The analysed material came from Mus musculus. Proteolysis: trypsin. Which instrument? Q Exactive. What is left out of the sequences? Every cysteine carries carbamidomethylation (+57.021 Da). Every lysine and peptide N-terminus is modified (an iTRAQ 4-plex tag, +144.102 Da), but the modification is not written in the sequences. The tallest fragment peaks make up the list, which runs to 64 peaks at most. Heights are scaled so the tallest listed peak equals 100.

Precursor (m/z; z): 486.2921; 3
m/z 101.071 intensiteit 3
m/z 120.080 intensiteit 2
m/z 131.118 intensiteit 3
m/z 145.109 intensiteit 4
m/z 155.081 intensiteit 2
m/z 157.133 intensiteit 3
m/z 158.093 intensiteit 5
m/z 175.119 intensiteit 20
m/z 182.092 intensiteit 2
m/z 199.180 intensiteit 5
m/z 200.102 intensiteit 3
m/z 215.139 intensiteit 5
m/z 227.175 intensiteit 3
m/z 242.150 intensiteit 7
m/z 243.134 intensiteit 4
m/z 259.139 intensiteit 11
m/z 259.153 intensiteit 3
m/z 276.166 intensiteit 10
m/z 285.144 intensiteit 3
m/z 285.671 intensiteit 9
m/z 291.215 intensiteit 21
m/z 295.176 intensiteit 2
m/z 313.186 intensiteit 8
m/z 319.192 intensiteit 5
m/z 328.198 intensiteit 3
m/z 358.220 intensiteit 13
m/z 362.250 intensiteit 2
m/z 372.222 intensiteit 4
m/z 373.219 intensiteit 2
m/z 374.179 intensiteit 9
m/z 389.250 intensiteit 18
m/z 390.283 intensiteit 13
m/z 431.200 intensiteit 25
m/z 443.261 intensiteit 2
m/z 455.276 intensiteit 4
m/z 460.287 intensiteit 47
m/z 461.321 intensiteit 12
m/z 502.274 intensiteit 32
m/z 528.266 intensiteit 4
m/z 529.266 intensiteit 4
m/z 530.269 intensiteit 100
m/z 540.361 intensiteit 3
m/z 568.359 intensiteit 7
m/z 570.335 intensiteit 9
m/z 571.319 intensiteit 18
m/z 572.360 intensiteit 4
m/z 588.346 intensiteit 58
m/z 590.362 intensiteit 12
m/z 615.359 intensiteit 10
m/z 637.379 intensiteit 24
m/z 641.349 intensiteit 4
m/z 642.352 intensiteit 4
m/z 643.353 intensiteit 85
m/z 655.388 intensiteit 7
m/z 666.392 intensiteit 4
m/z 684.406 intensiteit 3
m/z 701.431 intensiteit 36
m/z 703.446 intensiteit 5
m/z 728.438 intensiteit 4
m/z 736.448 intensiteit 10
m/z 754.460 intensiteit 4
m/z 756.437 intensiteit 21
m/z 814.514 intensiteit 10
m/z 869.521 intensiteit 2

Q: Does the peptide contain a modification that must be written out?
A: No.

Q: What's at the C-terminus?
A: It is arginine (R).

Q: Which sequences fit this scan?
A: NDGVLLLQALTR (prob. 99%)

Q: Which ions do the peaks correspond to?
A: 175.119: y1 +R, 276.166: y2 +T, 389.250: y3 +L, 460.287: y4 +A, 588.346: y5 +Q, 701.431: y6 +L, 814.514: y7 +L, 259.153: b1 +N, 374.179: b2 +D, 431.200: b3 +G, 530.269: b4 +V, 643.353: b5 +L, 756.437: b6 +L, 869.521: b7 +L, 158.093: y1-NH3, 259.139: y2-NH3, 372.222: y3-NH3, 443.261: y4-NH3, 570.335: y5-H2O, 571.319: y5-NH3, 285.671: y5-H2O^2, 684.406: y6-NH3, 502.274: a4, 615.359: a5, 728.438: a6, 199.180: internal-LL-CO, 200.102: internal-QA, 215.139: internal-LT, 227.175: internal-LL, 242.150: internal-LQ, 313.186: internal-LQA, 101.071: immonium Q, 145.109: cleaved tag

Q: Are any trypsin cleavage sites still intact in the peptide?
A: Count: 0.

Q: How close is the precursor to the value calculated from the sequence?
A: The m/z should be 486.2916 in theory, so the error is +0.9 ppm.